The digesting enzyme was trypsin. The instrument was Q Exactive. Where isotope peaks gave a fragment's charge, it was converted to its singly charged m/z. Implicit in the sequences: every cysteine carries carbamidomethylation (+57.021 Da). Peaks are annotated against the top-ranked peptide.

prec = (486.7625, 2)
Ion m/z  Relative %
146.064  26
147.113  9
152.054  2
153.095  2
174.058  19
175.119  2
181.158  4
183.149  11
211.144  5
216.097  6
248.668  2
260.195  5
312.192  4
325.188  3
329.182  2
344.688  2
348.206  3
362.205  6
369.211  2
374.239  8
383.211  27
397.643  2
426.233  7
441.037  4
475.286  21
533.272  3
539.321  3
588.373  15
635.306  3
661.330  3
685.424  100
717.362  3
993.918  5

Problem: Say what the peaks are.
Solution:
mz,ion
147.113,y1 +K
260.195,y2 +I
374.239,y3 +N
475.286,y4 +T
588.373,y5 +I
685.424,y6 +P
174.058,b1 +(ac)-M
146.064,a1
183.149,int(PI-CO)
211.144,int(PI)
216.097,int(TN)
312.192,int(PIT)
325.188,int(NPI)
329.182,int(ITN)
426.233,int(NPIT)
539.321,int(PITNI)

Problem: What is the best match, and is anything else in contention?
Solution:
1. (ac)-MNPITNIK - confident

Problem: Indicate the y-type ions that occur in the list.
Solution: y1, y2, y3, y4, y5 and y6.

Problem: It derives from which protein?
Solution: RRM domain-containing protein (rbmx-2, Q18318), residues 1 to 8.